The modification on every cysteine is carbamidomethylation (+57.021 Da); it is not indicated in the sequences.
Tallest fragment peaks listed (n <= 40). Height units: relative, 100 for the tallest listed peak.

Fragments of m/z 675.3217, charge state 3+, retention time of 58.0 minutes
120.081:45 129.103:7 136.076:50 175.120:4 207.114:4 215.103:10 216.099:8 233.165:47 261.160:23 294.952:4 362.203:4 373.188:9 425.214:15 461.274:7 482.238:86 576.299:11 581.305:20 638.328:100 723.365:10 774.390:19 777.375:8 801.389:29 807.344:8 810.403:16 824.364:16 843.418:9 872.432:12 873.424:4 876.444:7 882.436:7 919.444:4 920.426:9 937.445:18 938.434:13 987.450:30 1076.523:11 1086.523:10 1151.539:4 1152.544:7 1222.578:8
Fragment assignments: 638.328 y(6); 482.238 y(4); 136.076 Imm-Y; 120.081 Imm-F; 987.450 y(9); 801.389 y(7); 581.305 y(5); 937.445 b(8); 824.364 b(7); 425.214 y(3); 872.432 y(8); 215.103 int VD; 1086.523 y(10); 920.426 b(8)-NH3; 1222.578 b(11); 1152.544 b(10) isotope; 175.120 y(1); 1151.539 b(10); 919.444 b(8)-H2O
Interpretation: FTEGFQNIVDAYGVGSYR picked at isotope +1 0.90
Mods: none; Molecular formula: C92H131N23O29; Matched intensity: 67%; Residues the ladder does not order: F1-N7, S16-Y17

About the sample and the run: The sample was prepared from Homo sapiens. Protein digestion was performed with trypsin. Note that fragmentation was by HCD.